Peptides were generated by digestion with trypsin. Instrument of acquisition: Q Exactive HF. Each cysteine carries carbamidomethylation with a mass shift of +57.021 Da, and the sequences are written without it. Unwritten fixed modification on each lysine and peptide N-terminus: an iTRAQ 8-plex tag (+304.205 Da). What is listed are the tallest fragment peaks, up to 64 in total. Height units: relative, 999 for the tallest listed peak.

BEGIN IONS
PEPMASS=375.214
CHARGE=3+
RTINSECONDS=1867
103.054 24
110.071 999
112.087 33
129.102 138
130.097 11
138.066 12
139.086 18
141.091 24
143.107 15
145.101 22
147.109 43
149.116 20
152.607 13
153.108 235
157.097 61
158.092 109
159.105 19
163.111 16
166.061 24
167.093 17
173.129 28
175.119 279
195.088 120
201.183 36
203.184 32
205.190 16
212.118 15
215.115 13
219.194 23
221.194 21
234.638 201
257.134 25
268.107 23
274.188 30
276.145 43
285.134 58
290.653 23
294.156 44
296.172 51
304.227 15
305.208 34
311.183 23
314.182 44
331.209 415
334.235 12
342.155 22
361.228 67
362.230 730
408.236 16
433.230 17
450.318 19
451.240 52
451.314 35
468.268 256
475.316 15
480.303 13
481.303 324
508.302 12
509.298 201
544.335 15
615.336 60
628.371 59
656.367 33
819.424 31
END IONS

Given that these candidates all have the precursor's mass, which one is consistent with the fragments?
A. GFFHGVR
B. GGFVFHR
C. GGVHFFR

GFFHGVR (A).

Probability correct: 0.99
Ions assigned: 175.12: y_1 | 274.19: y_2 | 331.21: y_3 | 468.27: y_4 | 234.64: y_4²⁺ | 615.34: y_5 | 362.23: b_1 | 509.30: b_2 | 656.37: b_3 | 158.09: y_1-NH3 | 314.18: y_3-NH3 | 451.24: y_4-NH3 | 481.30: a_2 | 628.37: a_3 | 129.10: int GV-CO | 157.10: int GV | 167.09: int HG-CO | 195.09: int HG | 285.13: int FH | 294.16: int HGV | 342.16: int FHG | 110.07: immonium H | 112.09: immonium R-NH3